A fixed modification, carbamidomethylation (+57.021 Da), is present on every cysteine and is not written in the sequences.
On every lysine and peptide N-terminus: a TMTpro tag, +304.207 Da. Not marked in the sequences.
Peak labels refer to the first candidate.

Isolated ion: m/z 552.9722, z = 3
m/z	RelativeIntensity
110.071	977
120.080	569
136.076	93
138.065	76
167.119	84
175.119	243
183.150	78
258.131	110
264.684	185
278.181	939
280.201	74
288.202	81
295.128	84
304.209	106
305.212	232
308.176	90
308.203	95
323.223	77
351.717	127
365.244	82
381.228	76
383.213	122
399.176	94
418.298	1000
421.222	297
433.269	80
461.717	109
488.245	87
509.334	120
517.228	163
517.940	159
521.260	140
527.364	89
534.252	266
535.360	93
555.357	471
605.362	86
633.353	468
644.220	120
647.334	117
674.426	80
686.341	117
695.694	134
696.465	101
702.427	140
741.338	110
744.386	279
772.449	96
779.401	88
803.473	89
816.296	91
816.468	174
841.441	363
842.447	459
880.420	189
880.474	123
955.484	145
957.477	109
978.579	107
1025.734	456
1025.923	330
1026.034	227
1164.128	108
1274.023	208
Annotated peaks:
y1	175.12
y4	534.25
y5	647.33
y6	744.39
y7	841.44
y7^2	421.22
y8	955.48
b1	418.30
b2	555.36
b2^2	278.18
b3	702.43
b3^2	351.72
b4	816.47
y4-NH3	517.23
a2	527.36
a3	674.43
int. HFN	399.18
imm(H)	110.07
imm(F)	120.08
cleaved tag	305.21
What it could be:
1. IHFNPPLPMMR (prob. 0.99)
PTMs: only the fixed ones; Monoisotopic mass: 1655.8965 Da; Matched intensity: 53%; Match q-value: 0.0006; Protein: Amine oxidase [flavin-containing] B (MAOB, P27338); Organism: Homo sapiens; Neutral mass: 1655.895 Da

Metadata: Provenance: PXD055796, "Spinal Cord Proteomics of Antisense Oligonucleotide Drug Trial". Derived from Homo sapiens. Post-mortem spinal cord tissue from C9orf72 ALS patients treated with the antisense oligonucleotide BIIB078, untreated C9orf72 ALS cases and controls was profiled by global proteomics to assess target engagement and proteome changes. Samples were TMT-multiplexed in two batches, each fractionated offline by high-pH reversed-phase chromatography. Sample conditions: run type: fraction series; material: spinal cord tissue; extract: high-pH reversed-phase peptide fraction; fraction: 43. Proteolysis was carried out with trypsin. The measurements used Orbitrap Astral as the mass spectrometer and HCD for fragmentation.